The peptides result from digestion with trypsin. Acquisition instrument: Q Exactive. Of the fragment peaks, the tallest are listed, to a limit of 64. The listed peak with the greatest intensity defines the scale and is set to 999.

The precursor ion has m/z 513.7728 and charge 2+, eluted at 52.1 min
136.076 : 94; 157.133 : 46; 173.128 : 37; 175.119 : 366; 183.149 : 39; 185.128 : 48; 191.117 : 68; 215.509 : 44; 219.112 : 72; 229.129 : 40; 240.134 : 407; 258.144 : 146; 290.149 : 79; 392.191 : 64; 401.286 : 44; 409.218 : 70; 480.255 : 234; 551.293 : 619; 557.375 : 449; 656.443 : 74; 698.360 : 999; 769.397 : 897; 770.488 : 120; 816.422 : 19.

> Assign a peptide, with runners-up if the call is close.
{"GSIAFAAYAR": "99%"}

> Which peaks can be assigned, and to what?
136.076: Imm-Y, 157.133: int IA-28, 175.119: y(1), 185.128: int IA, 191.117: int AF-28, 219.112: int AF, 229.129: y(2)-17, 240.134: b(3)-18, 258.144: b(3), 290.149: int AFA, 392.191: y(3)-17, 409.218: y(3), 480.255: y(4), 551.293: y(5), 698.360: y(6), 769.397: y(7)

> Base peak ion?
The peak at m/z 698.360 is the ion y(6), which here means the last 6 residues (FAAYAR), charge 1+.